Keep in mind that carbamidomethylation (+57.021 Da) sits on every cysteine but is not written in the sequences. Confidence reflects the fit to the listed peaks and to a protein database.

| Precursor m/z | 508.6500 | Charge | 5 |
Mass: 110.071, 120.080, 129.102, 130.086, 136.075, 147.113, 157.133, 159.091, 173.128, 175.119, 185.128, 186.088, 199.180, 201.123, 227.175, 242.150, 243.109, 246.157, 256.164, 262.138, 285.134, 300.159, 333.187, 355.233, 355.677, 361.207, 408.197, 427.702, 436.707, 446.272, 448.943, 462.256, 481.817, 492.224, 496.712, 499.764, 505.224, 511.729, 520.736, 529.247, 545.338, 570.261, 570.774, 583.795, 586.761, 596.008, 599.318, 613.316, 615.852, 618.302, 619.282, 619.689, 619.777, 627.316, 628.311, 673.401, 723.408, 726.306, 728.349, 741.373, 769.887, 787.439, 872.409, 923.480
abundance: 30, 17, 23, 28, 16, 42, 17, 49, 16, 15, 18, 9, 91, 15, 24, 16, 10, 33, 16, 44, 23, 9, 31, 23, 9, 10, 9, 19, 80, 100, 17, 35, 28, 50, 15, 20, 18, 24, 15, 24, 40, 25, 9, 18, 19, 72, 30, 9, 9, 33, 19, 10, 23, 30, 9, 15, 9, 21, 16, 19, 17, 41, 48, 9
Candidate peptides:
1. LIQFHFHWGSLDGQGSEHTVDK with an M+1 precursor | 90%
Elemental formula: C115H164N32O34
Calculated monoisotopic mass: 2537.2088 Da
Matched intensity: 58%
Bond coverage: 16 of 21
Source protein: Carbonic anhydrase 2 (CA2, P00918)
Location: 90-111
Species: Homo sapiens
Measured neutral mass: 2538.214 Da (M+1 peak)
Residues the ladder does not order: F4-H7, W8-G9
Explained peaks: 199.180 [a2]; 436.707 [y8^2]; 492.224 [y9-NH3^2]; 159.091 [imm. W]; 872.409 [y8]; 262.138 [y2]; 147.113 [y1]; 462.256 [y4]; 618.302 [b10-H2O^2]; 599.318 [y5]; 110.071 [imm. H]; 627.316 [b10^2]; 130.086 [y1-NH3]; 227.175 [b2]; 529.247 [y10^2]; 129.102 [y1-H2O]; 355.233 [b3]; 285.134 [int. FH]; 586.761 [y11^2]; 741.373 [b12^2]; 427.702 [y8-H2O^2]; 583.795 [b9^2]; 769.887 [b13^2]; 120.080 [imm. F]; 242.150 [int. IQ]; 728.349 [y6]; 173.128 [int. SL-CO]; 520.736 [y10-NH3^2]; 201.123 [int. SL]; 243.109 [int. GQG]; 361.207 [y3]; 408.197 [y7^2]; 923.480 [b7]; 186.088 [int. GQ]; 355.677 [y6-H2O^2]; 300.159 [y5^2]

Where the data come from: Sample species: Homo sapiens. The protein sample was treated with trypsin for digestion. The experiment used HCD for fragmentation.